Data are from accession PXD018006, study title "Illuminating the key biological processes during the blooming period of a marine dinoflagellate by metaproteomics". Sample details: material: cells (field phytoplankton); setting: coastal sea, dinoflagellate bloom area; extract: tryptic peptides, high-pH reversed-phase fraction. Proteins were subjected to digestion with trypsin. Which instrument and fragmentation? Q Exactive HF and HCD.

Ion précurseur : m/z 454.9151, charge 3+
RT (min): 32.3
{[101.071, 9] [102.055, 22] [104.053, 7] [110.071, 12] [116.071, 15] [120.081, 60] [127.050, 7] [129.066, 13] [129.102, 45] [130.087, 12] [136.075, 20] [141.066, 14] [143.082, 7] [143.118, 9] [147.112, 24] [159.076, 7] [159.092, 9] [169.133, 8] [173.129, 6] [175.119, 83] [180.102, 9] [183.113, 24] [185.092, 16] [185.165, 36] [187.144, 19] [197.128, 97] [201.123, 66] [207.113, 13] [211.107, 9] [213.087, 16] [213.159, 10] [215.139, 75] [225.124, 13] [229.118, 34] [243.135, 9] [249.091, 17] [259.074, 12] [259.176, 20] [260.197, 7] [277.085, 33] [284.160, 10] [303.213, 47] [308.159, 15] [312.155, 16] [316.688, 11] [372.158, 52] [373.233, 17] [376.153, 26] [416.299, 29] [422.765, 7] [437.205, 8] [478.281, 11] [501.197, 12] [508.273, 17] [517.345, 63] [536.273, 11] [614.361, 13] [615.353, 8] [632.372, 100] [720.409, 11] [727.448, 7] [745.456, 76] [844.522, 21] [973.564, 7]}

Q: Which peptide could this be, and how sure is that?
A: ELM[+15.9949]EVIDTLKR [99%]

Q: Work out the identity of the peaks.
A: 632.37 is y5, 175.12 is y1, 745.46 is y6, 215.14 is a2, 201.12 is EV-CO internal, 517.35 is y4, 372.16 is b3-H2O, 303.21 is y2, 185.17 is VI-CO internal, 229.12 is EV internal, 277.09 is M[+15.9949]E internal, 416.30 is y3, 376.15 is M[+15.9949]EV internal, 102.06 is a1, 844.52 is y7, 259.18 is y4++, 249.09 is M[+15.9949]E-CO internal, 373.23 is y6++, 614.36 is y5-H2O, 225.12 is b2-H2O, 259.07 is M[+15.9949]E-H2O internal, 501.20 is b4-H2O, 478.28 is y8-H2O++, 316.69 is y5++, 213.16 is VI internal, 211.11 is EV-H2O internal, 243.14 is b2, 615.35 is y5-NH3, 973.56 is y8, 422.77 is y7++, 104.05 is imm M, 727.45 is y6-H2O

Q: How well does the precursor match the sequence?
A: The mass error is +0.7 ppm, as the calculated m/z is 454.9148.